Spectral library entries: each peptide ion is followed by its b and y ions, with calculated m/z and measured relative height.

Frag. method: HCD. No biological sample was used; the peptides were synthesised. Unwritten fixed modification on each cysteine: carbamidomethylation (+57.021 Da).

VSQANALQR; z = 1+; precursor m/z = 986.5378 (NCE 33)
175.12 | 999 (y1); 571.28 | 679 (b6); 684.37 | 287 (b7); 500.25 | 198 (b5); 487.30 | 190 (y4); 303.18 | 182 (y2); 386.20 | 149 (b4); 672.38 | 146 (y6);
315.17 | 132 (b3); 601.34 | 119 (y5); 416.26 | 117 (y3)

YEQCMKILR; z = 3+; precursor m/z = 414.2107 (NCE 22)
539.28 | 999 (y8++); 474.76 | 726 (y7++); 293.11 | 178 (b2); 410.73 | 117 (y6++); 401.29 | 81 (y3); 288.20 | 46 (y2); 529.38 | 40 (y4); 820.45 | 31 (y6);
175.12 | 30 (y1); 660.42 | 28 (y5); 330.71 | 11 (y5++); 581.20 | 10 (b4); 421.17 | 10 (b3); 712.24 | 5 (b5); 201.15 | 4 (y3++); 420.67 | 3 (b6++);
840.34 | 2 (b6)

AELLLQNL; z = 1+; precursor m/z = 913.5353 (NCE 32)
314.17 | 999 (b3); 427.26 | 525 (b4); 201.09 | 273 (b2); 540.34 | 127 (b5); 374.20 | 99 (y3); 246.14 | 93 (y2); 487.29 | 42 (y4); 132.10 | 35 (y1);
668.40 | 29 (b6); 782.44 | 12 (b7); 600.37 | 9 (y5); 713.46 | 6 (y6)

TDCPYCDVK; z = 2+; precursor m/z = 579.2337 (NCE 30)
781.35 | 999 (y6); 941.39 | 275 (y7); 471.20 | 264 (y7++); 217.08 | 230 (b2); 246.18 | 205 (y2); 684.30 | 159 (y5); 521.24 | 140 (y4); 377.11 | 138 (b3);
147.11 | 90 (y1); 391.18 | 78 (y6++); 361.21 | 56 (y3); 1056.41 | 45 (y8); 261.12 | 25 (y4++); 342.65 | 4 (y5++); 1011.35 | 3 (b8); 637.23 | 3 (b5)

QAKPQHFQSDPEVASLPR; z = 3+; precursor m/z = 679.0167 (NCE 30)
673.34 | 999 (y12++); 868.49 | 903 (y8); 543.32 | 406 (y5); 434.75 | 328 (y8++); 642.39 | 327 (y6); 854.43 | 202 (y15++); 1070.55 | 190 (y10); 472.29 | 181 (y4);
771.44 | 119 (y7); 918.47 | 114 (y16++); 584.28 | 108 (b10++); 741.87 | 106 (y13++); 983.52 | 82 (y9); 272.17 | 79 (y2); 1198.61 | 73 (y11); 419.22 | 68 (b7++);
200.10 | 61 (b2); 110.07 | 49 (H immonium); 1167.55 | 45 (b10); 483.25 | 43 (b8++); 697.33 | 32 (b12++); 385.26 | 31 (y3); 690.37 | 29 (b6); 1345.67 | 29 (y12);
1052.53 | 28 (b9); 746.86 | 26 (b13++); 345.69 | 13 (b6++); 175.12 | 12 (y1); 526.77 | 11 (b9++); 632.81 | 11 (b11++)

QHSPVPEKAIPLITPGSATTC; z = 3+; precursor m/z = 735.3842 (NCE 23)
179.05 | 999 (y1); 280.10 | 984 (y2); 693.29 | 559 (y7); 756.43 | 391 (b14++); 794.33 | 312 (y8); 544.30 | 282 (b10++); 705.91 | 278 (b13++); 963.03 | 203 (b19++);
549.28 | 192 (b5); 381.14 | 191 (y3); 266.12 | 190 (b2); 1087.59 | 173 (b10); 912.50 | 161 (b18++); 1117.56 | 147 (y11); 353.16 | 136 (b3); 649.37 | 118 (b12++);
487.76 | 118 (b9++); 1013.55 | 105 (b20++); 1511.86 | 55 (b14); 876.99 | 52 (b17++); 1410.81 | 48 (b13); 775.37 | 36 (b7); 452.18 | 34 (y4); 592.82 | 33 (b11++);
974.51 | 28 (b9); 877.97 | 27 (y17++); 452.24 | 20 (b8++); 715.39 | 19 (y14++); 828.44 | 18 (y16++); 907.42 | 18 (y9); 833.47 | 17 (b16++); 539.21 | 13 (y5);
926.50 | 10 (y18++); 1020.50 | 10 (y10); 1297.73 | 9 (b12); 970.01 | 8 (y19++); 804.96 | 8 (b15++)

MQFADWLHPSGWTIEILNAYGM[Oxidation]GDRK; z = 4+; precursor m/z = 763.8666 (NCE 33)
260.11 | 999 (b2); 1027.46 | 656 (y9); 1012.50 | 410 (y18++); 679.32 | 397 (y6); 159.09 | 390 (y4+++); 842.38 | 339 (y7); 913.42 | 338 (y8); 1140.55 | 328 (y10);
303.21 | 321 (y2); 1013.50 | 234 (b17++); 407.17 | 171 (b3); 1029.46 | 146 (b8); 514.23 | 143 (y9++); 1253.63 | 135 (y11); 147.11 | 112 (y1); 570.78 | 110 (y10++);
475.26 | 103 (y4); 1382.67 | 101 (y12); 421.69 | 100 (y7++); 622.30 | 97 (y5); 920.46 | 92 (y16++); 721.02 | 66 (y19+++); 1081.03 | 62 (y19++); 882.76 | 59 (y23+++);
798.91 | 59 (y14++); 627.32 | 59 (y11++); 457.21 | 57 (y8++); 931.79 | 57 (y24+++); 1126.51 | 46 (b9); 691.84 | 45 (y12++); 1495.76 | 38 (y13)

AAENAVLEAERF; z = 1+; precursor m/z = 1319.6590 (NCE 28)
522.27 | 999 (y4); 322.19 | 762 (y2); 1048.54 | 748 (y9); 1154.58 | 501 (b11); 556.27 | 327 (b6); 457.20 | 307 (b5); 798.40 | 258 (b8); 669.36 | 180 (b7);
869.44 | 151 (b9); 764.39 | 144 (y6)

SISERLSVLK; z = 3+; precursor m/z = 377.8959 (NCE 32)
147.11 | 999 (y1); 466.28 | 799 (y8++); 573.30 | 564 (b5); 260.20 | 351 (y2); 201.12 | 195 (b2); 287.15 | 67 (b5++); 522.82 | 52 (y9++); 686.38 | 43 (b6);
422.77 | 42 (y7++); 358.24 | 37 (y6++); 446.30 | 35 (y4); 931.56 | 29 (y8); 559.38 | 23 (y5); 359.27 | 17 (y3); 773.42 | 13 (b7)

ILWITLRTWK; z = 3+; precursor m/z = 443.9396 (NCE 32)
804.47 | 999 (y6); 917.56 | 462 (y7); 147.11 | 353 (y1); 552.32 | 319 (y8++); 227.18 | 163 (b2); 703.42 | 111 (y5); 459.28 | 60 (y7++); 608.86 | 41 (y9++);
333.19 | 37 (y2); 402.74 | 36 (y6++)

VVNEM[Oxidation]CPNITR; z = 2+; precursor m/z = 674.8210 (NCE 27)
600.35 | 999 (y5); 1150.50 | 951 (y9); 575.75 | 827 (y9++); 760.38 | 693 (y6); 907.41 | 592 (y7); 276.17 | 476 (y2); 199.14 | 465 (b2); 1036.46 | 451 (y8);
313.19 | 213 (b3); 625.29 | 196 (y10++); 175.12 | 151 (y1); 454.21 | 131 (y7++); 442.23 | 129 (b4); 518.73 | 85 (y8++); 589.27 | 82 (b5); 389.25 | 77 (y3);
749.30 | 64 (b6); 503.29 | 46 (y4); 1249.57 | 40 (y10); 380.69 | 22 (y6++); 960.39 | 18 (b8)

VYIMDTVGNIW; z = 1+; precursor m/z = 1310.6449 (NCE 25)
1106.56 | 999 (b10); 993.47 | 346 (b9); 804.39 | 270 (y7); 822.41 | 239 (b7); 723.34 | 238 (b6); 879.43 | 138 (b8); 376.22 | 107 (b3); 689.36 | 86 (y6);
622.29 | 65 (b5); 588.31 | 55 (y5); 263.14 | 42 (b2)

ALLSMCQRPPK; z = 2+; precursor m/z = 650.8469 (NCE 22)
558.79 | 999 (y9++); 1003.48 | 573 (y8); 502.24 | 468 (y8++); 341.22 | 452 (y3); 785.41 | 386 (y6); 185.13 | 355 (b2); 960.48 | 346 (b8); 916.45 | 210 (y7);
1116.57 | 210 (y9); 298.21 | 203 (b3); 497.32 | 146 (y4); 625.38 | 133 (y5); 615.33 | 127 (y10++); 385.24 | 120 (b4); 804.37 | 51 (b7); 676.32 | 46 (b6);
244.17 | 45 (y2)

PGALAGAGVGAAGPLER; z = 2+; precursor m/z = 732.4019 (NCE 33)
226.12 | 999 (b3); 1054.56 | 742 (y12); 155.08 | 541 (b2); 1125.60 | 514 (y13); 926.51 | 485 (y10); 770.42 | 411 (y8); 175.12 | 409 (y1); 339.20 | 329 (b4);
410.24 | 161 (b5); 595.32 | 155 (b8); 571.32 | 150 (y5); 514.30 | 134 (y4); 1238.69 | 115 (y14); 997.54 | 113 (y11); 538.30 | 89 (b7); 713.39 | 87 (y7);
642.36 | 86 (y6)